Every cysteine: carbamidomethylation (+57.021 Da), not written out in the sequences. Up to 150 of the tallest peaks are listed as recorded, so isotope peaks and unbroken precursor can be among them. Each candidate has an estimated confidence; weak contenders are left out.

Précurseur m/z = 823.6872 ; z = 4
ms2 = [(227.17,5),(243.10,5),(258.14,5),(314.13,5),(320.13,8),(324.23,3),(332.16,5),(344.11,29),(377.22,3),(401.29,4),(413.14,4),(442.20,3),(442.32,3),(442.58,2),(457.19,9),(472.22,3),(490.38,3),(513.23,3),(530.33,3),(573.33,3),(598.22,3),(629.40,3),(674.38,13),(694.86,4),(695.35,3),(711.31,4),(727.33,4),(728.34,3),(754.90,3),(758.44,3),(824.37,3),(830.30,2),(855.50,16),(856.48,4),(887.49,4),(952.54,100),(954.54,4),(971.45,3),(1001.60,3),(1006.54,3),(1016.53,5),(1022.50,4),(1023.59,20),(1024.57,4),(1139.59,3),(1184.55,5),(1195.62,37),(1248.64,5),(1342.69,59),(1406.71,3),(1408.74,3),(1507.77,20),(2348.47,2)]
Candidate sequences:
* ILEDNNIHTVVSAIAM(ox)LVFGDAPPEVELIR [90%]
Formula: C147H239N37O46S; Backbone bonds with an ion: 12 of 29; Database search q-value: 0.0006; Measured neutral mass: 3290.720 Da; Stretches of unproven order: E3-V11, S12-A13, I14-V18, G20-D21, L28-R30
Ions assigned: 227.17 b2, 258.14 int(VSA), 320.13 int(FGD), 332.16 int(IAM(ox)), 401.29 y3, 530.33 y4, 629.40 y5, 694.86 b13-H2O^2, 695.35 b13-NH3^2, 758.44 y6, 855.50 y7, 952.54 y8, 1006.54 y9-NH3, 1022.50 y28^3, 1023.59 y9, 1195.62 y11, 1248.64 b11, 1342.69 y12, 1406.71 b13

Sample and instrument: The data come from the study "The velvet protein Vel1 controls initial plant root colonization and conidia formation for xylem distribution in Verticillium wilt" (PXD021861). Biological source: Verticillium dahliae JR2. Recorded for this sample: strain: JR2; material: mycelium; medium: potato dextrose medium; time: 72 h growth; extract: GFP-Trap affinity pull-down. Protein cleavage by trypsin. Measurements were performed with Q Exactive HF as the instrument. Peaks come from MaxQuant's processed lists, in which most multiply charged fragments are given as 1+.